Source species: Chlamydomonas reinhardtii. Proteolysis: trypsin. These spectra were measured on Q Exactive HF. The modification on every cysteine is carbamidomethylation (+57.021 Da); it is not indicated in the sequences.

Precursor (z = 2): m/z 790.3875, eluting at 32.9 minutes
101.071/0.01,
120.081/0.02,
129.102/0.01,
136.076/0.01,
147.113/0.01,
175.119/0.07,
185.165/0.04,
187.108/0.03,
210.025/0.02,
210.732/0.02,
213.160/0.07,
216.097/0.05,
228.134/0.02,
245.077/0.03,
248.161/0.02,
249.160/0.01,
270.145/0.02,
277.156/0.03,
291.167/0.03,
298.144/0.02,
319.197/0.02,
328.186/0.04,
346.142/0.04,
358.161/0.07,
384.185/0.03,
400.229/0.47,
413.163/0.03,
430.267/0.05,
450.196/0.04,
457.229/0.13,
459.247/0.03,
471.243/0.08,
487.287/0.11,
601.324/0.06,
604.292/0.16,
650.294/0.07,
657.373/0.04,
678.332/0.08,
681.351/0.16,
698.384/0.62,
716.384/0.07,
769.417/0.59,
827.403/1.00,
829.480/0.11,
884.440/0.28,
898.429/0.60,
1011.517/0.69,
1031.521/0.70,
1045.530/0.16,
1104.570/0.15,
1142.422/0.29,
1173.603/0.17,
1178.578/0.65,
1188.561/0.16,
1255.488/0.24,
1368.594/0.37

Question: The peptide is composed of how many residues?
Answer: 15 residues long.

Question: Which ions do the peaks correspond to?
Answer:
| m/z | ion |
|---|---|
| 147.113 | y1 |
| 430.267 | y4 |
| 487.287 | y5 |
| 601.324 | y6 |
| 698.384 | y7 |
| 769.417 | y8 |
| 884.440 | y9 |
| 1031.521 | y10 |
| 1178.578 | y11 |
| 187.108 | b2 |
| 129.102 | y1-H2O |
| 681.351 | y7-NH3 |
| 384.185 | b4-H2O |
| 678.332 | b6-H2O |
| 450.196 | SSQF internal |
| 101.071 | immonium Q |
| 120.081 | immonium F |

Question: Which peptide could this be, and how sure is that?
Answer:
* VSSQFFDAPNGPSVK (firm)

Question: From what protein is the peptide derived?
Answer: Mitochondrial NADH:ubiquinone oxidoreductase 29 kDa subunit (Q6QIV6), residues 27 to 41 (other genes whose proteins hold it: 1).

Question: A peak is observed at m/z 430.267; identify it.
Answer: The ion observed at m/z 430.267 is y4. It represents the last 4 residues (PSVK), charge 1+.